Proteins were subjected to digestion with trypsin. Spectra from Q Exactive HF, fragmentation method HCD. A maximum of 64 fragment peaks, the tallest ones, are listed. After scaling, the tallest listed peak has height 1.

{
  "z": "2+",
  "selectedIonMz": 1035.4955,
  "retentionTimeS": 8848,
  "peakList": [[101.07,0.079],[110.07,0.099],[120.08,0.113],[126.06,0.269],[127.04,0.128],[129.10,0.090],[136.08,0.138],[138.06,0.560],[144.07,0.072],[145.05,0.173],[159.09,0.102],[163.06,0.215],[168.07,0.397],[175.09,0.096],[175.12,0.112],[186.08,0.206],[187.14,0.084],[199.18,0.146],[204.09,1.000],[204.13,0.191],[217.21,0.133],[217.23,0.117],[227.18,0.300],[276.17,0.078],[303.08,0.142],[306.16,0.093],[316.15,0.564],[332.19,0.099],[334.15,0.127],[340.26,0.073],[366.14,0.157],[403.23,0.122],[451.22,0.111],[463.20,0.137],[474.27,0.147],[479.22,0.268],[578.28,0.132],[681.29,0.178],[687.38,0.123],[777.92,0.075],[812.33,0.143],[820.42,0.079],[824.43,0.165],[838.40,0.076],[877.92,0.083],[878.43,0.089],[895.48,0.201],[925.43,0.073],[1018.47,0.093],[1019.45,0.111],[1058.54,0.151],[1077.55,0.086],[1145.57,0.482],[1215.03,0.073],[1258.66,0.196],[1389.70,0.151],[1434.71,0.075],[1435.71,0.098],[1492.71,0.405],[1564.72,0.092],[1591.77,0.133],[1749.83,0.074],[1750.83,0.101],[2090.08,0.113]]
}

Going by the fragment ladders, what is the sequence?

The 2+ precursor at m/z 1035.4955 corresponds to a neutral mass of 2068.976 Da.

The y ions, taken from the C-terminus, build up from water plus a proton (19.018):
y2 204.13: +185.11 = perhaps G + K (order unknown)
y3 332.19: +128.06 = Q
y4 403.23: +71.04 = A
y5 474.27: +71.04 = A
y7 687.38: +213.11 = perhaps G + R, or N + V (order unknown)
y8 824.43: +137.05 = H
y9 895.48: +71.05 = A
y10 1058.54: +163.06 = Y
y11 1145.57: +87.03 = S
y12 1258.66: +113.09 = L/I
y13 1389.70: +131.04 = M
y14 1492.71: +103.01 = C
y15 1591.77: +99.06 = V
From the last y ion to the intact peptide (MH+): 478.21 = residues not identified by this step

From the N-terminus, the b series, with one proton (1.007) as its origin:
b? 316.15: +315.14 = residues not identified by this step
b? 479.22: +163.07 = Y
b? 578.28: +99.06 = V
b? 681.29: +103.01 = C
b? 812.33: +131.04 = M
b? 925.43: +113.10 = L/I

That gives [315.14]YVCMLSYAH[213.11]AAQ[185.11]; these steps do not settle the rest. L is written for L/I.

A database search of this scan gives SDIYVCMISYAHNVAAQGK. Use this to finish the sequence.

315.14 Da is SDI, whose residues add up to 315.143.
213.11 Da is NV, whose residues add up to 213.111.
185.11 Da is GK, whose residues add up to 185.116.
Calculated mass 2068.971 Da; observed 2068.976 Da.

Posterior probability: 0.99
Peak labels:
| m/z | ion |
|---|---|
| 101.07 | imm Q |
| 110.07 | imm H |
| 129.10 | y1-H2O |
| 136.08 | imm Y |
| 204.13 | y2 |
| 316.15 | b3 |
| 332.19 | y3 |
| 403.23 | y4 |
| 451.22 | a4 |
| 474.27 | y5 |
| 479.22 | b4 |
| 578.28 | b5 |
| 681.29 | b6 |
| 687.38 | y7 |
| 812.33 | b7 |
| 824.43 | y8 |
| 877.92 | y16++ |
| 895.48 | y9 |
| 925.43 | b8 |
| 1058.54 | y10 |
| 1145.57 | y11 |
| 1258.66 | y12 |
| 1389.70 | y13 |
| 1492.71 | y14 |
| 1591.77 | y15 |